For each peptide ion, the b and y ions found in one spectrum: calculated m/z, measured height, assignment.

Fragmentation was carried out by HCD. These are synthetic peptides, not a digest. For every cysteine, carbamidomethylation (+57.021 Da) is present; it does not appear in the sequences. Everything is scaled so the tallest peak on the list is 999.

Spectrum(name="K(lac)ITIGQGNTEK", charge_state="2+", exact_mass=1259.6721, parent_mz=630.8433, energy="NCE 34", moz=np.array([147.113, 276.155, 314.207, 377.203, 415.255, 491.246, 548.267, 676.326, 733.348, 846.432, 947.479, 1060.563]), y=np.array([139, 19, 300, 67, 304, 41, 190, 51, 653, 263, 999, 116]), annotation=["y1", "y2", "b2", "y3", "b3", "y4", "y5", "y6", "y7", "y8", "y9", "y10"])

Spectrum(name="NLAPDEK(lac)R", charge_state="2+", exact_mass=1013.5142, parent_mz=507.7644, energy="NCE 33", moz=np.array([175.119, 228.134, 299.171, 358.682, 375.235, 394.201, 504.278, 619.305, 716.357, 787.394, 900.479]), y=np.array([80, 410, 180, 244, 115, 28, 180, 103, 999, 491, 7]), annotation=["y1", "b2", "b3", "y5²⁺", "y2", "y6²⁺", "y3", "y4", "y5", "y6", "y7"])

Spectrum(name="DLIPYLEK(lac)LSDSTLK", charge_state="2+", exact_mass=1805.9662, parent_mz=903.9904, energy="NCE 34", moz=np.array([147.113, 229.118, 260.197, 342.202, 361.245, 439.255, 448.277, 482.271, 546.793, 563.304, 602.318, 603.335, 650.336, 684.866, 715.403, 733.393, 763.420, 789.935, 963.536, 1044.561, 1092.578, 1205.662, 1368.726, 1465.778, 1578.863]), y=np.array([359, 975, 383, 89, 64, 27, 241, 19, 11, 115, 33, 40, 452, 15, 12, 447, 442, 25, 389, 11, 528, 633, 236, 999, 17]), annotation=["y1", "b2", "y2", "b3", "y3", "b4", "y4", "y8²⁺", "y9²⁺", "y5", "b5", "y10²⁺", "y6", "y11²⁺", "b6", "y12²⁺", "y7", "y13²⁺", "y8", "b8", "y9", "y10", "y11", "y12", "y13"])